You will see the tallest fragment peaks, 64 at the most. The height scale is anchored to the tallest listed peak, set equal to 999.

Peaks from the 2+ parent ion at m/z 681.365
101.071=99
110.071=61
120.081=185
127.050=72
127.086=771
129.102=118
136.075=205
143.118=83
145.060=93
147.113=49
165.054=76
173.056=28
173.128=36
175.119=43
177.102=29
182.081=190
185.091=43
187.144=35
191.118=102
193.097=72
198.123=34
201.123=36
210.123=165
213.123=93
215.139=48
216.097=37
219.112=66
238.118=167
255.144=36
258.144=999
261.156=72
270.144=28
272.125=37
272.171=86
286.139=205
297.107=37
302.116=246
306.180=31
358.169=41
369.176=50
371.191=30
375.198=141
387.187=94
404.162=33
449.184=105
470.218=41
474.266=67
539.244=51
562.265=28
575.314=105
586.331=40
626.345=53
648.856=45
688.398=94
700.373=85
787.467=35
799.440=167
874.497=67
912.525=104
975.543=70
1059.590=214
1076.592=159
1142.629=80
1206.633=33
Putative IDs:
* (+57.02)-DITTSVLTVNNK	0.80
* D(+57.02)ITTSVLTVNNK	0.05
The fragments leave the site open.
Precursor neutral mass: 1360.715 Da
Fragment annotation, assuming the first: 147.11: y1 +K, 261.16: y2 +N, 375.20: y3 +N, 474.27: y4 +V, 575.31: y5 +T, 688.40: y6 +L, 787.47: y7 +V, 874.50: y8 +S, 975.54: y9 +T, 1076.59: y10 +T, 173.06: b1 +(+57.02)-D, 286.14: b2 +I, 387.19: b3 +T, 129.10: y1-H2O, 358.17: y3-NH3, 586.33: y11-H2O++, 369.18: b3-H2O, 145.06: a1, 258.14: a2

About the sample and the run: Experimental condition: genotype: wild type; material: liver. Digestion was done with trypsin. The peptide ions were fragmented by HCD.